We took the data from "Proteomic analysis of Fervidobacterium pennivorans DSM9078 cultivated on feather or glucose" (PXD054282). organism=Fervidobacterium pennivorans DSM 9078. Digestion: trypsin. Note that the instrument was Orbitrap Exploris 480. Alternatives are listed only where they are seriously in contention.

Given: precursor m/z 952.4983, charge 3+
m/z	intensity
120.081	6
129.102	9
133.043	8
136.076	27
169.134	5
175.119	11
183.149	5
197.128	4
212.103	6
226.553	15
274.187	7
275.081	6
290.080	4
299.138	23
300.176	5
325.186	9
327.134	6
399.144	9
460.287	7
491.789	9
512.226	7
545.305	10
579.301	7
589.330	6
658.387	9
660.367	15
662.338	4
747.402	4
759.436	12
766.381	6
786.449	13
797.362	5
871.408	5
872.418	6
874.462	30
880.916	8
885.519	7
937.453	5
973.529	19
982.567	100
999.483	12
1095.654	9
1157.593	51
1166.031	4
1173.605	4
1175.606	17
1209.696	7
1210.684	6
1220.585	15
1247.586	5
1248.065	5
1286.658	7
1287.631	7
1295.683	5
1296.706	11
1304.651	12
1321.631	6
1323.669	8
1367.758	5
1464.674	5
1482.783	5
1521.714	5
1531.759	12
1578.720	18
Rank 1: NM(+15.99)HIGIDKITSFDASNLPVQIAAEVR (prob. 99%)
Modifications: oxidation on M2
Formula: C124H203N35O40S
Calculated monoisotopic mass: 2854.4647 Da
Mass error: +2.9 ppm
Bond coverage: 15 of 25
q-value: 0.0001
Species: Fervidobacterium pennivorans
Precursor neutral mass: 2854.473 Da
Peak labels:
120.08	immonium F
175.12	y1
274.19	y2
325.19	internal-NLP
399.14	b3
491.79	y9(2+)
512.23	b4
545.31	y5
658.39	y6
786.45	y7
797.36	b7
872.42	b16-NH3(2+)
880.92	b16(2+)
885.52	y8
937.45	b17(2+)
982.57	y9
1095.65	y10
1209.70	y11
1296.71	y12
1367.76	y13
1482.78	y14